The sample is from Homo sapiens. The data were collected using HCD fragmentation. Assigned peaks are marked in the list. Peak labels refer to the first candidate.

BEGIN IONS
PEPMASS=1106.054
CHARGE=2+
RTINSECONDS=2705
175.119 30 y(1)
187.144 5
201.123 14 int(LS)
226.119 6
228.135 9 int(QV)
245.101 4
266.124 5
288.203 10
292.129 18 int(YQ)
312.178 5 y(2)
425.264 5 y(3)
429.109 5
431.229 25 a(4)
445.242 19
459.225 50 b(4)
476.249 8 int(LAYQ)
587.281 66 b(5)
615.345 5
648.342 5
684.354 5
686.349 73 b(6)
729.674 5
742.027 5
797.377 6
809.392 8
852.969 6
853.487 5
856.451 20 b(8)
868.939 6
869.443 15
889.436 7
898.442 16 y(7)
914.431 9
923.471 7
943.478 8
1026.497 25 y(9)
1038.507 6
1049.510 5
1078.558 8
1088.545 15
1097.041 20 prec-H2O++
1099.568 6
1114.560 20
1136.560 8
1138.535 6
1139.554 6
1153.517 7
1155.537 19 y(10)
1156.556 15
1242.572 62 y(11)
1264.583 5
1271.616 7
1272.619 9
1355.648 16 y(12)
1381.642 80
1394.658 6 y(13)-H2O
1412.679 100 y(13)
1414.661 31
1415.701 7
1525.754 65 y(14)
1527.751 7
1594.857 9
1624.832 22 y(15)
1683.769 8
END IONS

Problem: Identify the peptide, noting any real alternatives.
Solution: [Gln->pyro-Glu]-QLAYQVLGLSEGATNEEIHR, confident, 99%

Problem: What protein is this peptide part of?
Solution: DnaJ homolog subfamily C member 22 (DNAJC22, Q8N4W6), residues 276 to 295.

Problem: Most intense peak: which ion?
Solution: m/z 1412.679 is assigned as y(13), that is, the last 13 residues (GLSEGATNEEIHR), charge 1+.

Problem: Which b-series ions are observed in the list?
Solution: b4, b5, b6 and b8.